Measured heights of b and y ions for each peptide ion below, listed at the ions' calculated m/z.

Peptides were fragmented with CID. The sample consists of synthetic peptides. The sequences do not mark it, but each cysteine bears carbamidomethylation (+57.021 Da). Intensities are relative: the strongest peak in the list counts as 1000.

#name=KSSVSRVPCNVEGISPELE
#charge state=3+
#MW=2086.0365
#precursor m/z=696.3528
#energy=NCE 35
peak_mz	height	Annotation
261.145	60	y_2
372.722	10	b_7(2+)
487.240	280	y_4
489.267	10	b_5
574.272	290	y_5
607.819	30	b_11(2+)
672.340	50	b_12(2+)
687.356	30	y_6
744.436	30	b_7
757.393	940	b_14(2+)
800.909	870	b_15(2+)
913.957	1000	b_17(2+)
970.499	720	b_18(2+)
972.488	90	y_9

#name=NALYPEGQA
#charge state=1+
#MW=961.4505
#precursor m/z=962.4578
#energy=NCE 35
peak_mz	height	Annotation
299.171	10	b_3
462.235	50	b_4
501.230	1000	y_5
559.287	20	b_5
664.294	350	y_6
688.330	60	b_6
745.352	60	b_7
777.378	130	y_7
848.415	40	y_8
873.410	270	b_8

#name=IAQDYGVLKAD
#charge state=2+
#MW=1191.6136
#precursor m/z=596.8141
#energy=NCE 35
peak_mz	height	Annotation
185.128	78	b_2
205.082	177	y_2
313.187	118	b_3
333.177	451	y_3
383.211	39	y_7(2+)
428.214	235	b_4
440.724	39	y_8(2+)
446.261	490	y_4
494.777	157	b_9(2+)
504.753	471	y_9(2+)
530.295	1000	b_10(2+)
540.272	216	y_10(2+)
545.329	216	y_5
602.351	157	y_6
648.299	118	b_6
747.367	451	b_7
765.414	490	y_7
860.451	686	b_8
880.441	392	y_8
988.546	392	b_9
1008.500	255	y_9
1059.583	39	b_10
1079.537	118	y_10

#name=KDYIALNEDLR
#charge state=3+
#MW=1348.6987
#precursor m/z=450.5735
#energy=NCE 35
peak_mz	height	Annotation
175.119	50	y_1
244.129	40	b_2
266.640	20	y_4(2+)
288.203	110	y_2
296.160	150	b_5(2+)
323.661	340	y_5(2+)
352.703	230	b_6(2+)
380.203	250	y_6(2+)
403.230	250	y_3
407.193	110	b_3
409.724	120	b_7(2+)
415.722	70	y_7(2+)
472.264	20	y_8(2+)
474.245	140	b_8(2+)
520.277	240	b_4
532.273	330	y_4
588.301	20	b_10(2+)
591.314	1000	b_5
611.309	30	y_10(2+)
646.315	480	y_5
704.398	300	b_6
759.400	40	y_6
818.441	40	b_7